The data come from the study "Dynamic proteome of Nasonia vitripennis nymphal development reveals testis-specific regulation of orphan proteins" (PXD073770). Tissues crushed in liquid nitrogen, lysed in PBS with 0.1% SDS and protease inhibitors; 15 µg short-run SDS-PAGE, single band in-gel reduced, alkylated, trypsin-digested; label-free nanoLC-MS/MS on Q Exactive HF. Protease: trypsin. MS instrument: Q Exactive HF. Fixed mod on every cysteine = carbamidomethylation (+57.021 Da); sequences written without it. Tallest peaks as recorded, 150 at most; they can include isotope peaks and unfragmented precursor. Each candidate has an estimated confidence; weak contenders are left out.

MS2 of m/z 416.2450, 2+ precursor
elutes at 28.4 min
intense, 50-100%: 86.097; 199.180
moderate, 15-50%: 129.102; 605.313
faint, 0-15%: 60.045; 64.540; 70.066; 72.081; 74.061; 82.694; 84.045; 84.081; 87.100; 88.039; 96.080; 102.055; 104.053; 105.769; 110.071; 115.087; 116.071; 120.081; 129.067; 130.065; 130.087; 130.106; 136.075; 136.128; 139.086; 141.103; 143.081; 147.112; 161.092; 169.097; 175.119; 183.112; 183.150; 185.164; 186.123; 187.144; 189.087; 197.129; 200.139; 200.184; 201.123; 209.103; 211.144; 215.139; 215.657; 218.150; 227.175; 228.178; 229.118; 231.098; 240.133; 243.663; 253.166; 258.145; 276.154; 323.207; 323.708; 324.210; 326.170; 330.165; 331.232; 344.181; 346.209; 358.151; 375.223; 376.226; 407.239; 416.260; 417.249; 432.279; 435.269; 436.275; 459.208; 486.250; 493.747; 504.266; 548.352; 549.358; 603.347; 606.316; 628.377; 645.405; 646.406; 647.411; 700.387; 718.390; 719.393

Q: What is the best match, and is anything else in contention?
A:
1) LLTEVEK (prob. 0.99)

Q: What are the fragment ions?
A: 147.112 (y1) | 276.154 (y2) | 375.223 (y3) | 504.266 (y4) | 605.313 (y5) | 718.390 (y6) | 227.175 (b2) | 129.102 (y1-18) | 130.087 (y1-17) | 258.145 (y2-18) | 486.250 (y4-18) | 700.387 (y6-18) | 199.180 (a2) | 407.239 (p-18(2+)) | 187.144 (int LT-28) | 197.129 (int LT-18) | 201.123 (int EV-28) | 215.139 (int LT) | 229.118 (int EV) | 231.098 (int TE) | 326.170 (int LTE-18) | 330.165 (int TEV) | 344.181 (int LTE) | 459.208 (int TEVE) | 72.081 (imm. V) | 74.061 (imm. T) | 84.045 (imm. E-18) | 84.081 (imm. K-17) | 86.097 (imm. L/I) | 102.055 (imm. E) | 87.100 (imm. L/I 13C) | 130.106 (y1-18 13C) | 200.184 (a2 13C) | 228.178 (b2 13C) | 376.226 (y3 13C) | 606.316 (y5 13C) | 719.393 (y6 13C)

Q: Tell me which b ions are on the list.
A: b2.

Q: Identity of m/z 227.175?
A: m/z 227.175 = b2; the first 2 residues (LL), charge 1+.